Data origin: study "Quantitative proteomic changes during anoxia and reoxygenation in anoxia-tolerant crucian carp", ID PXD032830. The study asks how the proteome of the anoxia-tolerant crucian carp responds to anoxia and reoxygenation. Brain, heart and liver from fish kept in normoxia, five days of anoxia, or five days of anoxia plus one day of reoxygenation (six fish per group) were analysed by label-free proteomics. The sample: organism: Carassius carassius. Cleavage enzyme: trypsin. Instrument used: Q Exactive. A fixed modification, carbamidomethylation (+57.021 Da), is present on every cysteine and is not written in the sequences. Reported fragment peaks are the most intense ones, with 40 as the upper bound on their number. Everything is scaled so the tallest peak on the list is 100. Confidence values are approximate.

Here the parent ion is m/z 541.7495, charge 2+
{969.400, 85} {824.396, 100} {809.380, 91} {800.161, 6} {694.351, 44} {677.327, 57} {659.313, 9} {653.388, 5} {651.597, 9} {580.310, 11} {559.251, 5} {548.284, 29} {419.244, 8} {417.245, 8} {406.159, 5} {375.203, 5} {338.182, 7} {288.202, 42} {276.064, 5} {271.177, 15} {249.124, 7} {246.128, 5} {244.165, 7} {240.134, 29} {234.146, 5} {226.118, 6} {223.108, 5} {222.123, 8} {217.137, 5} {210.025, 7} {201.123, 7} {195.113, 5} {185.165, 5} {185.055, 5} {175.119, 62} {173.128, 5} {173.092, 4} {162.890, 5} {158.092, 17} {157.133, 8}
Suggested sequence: LCDNYEIR
Assignment confidence: 0.99
Precursor error: -1.7 ppm; Bond coverage: 7 of 7; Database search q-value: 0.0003; Observed mass: 1081.484 Da
Marked peaks:
* 158.092 = y1-NH3
* 175.119 = y1
* 246.128 = a2
* 271.177 = y2-NH3
* 276.064 = internal CD
* 288.202 = y2
* 417.245 = y3
* 580.310 = y4
* 677.327 = y5-NH3
* 694.351 = y5
* 809.380 = y6
* 969.400 = y7